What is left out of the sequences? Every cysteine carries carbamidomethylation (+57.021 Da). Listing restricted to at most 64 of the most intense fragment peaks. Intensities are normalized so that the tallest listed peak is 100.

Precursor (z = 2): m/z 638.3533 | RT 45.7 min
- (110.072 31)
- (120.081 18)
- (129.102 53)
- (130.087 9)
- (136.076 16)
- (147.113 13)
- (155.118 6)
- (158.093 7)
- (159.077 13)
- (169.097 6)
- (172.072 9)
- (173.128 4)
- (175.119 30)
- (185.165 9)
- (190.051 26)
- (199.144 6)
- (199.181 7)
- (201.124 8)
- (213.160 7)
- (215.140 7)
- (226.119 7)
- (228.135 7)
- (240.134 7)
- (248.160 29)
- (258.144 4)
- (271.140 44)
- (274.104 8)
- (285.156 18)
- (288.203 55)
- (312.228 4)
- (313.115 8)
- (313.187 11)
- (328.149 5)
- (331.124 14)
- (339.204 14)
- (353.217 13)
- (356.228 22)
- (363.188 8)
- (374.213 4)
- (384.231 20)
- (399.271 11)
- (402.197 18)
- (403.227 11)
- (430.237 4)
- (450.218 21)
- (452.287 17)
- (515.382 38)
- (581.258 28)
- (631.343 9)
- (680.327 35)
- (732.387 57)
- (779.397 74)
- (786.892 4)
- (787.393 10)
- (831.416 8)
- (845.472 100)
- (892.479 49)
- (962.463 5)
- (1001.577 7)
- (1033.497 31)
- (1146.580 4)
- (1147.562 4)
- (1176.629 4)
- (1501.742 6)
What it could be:
1. VGNLIVVMSDTK (confident, 99%)
Calculated mass: 1274.6904 Da
Precursor error: +1.3 ppm
Explained intensity: 34%
Source protein: Aspartate aminotransferase (LOC727622, A0A7M7MV57)
Residues: 261-272
Protein's organism: Apis mellifera
Measured neutral mass: 1274.692 Da
Residues the ladder does not order: G2-N3
Peaks accounted for:
mz,ion
129.102,a2
130.087,y1-NH3
147.113,y1
248.160,y2
271.140,b3
285.156,internal-GNL
312.228,internal-IVV
363.188,y3
450.218,y4
581.258,y5
680.327,y6
779.397,y7
892.479,y8
1176.629,y11
Likely also present: TGDGVITIDDLR (2+), giving b2 159.077, y1 175.119, b3 274.104, y2 288.203, b4 331.124, y3 403.227, y5 631.343, y6 732.387, y7 845.472

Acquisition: Organism: Apis mellifera. Protease for the digest: trypsin. Mass spectrometer used: Q Exactive.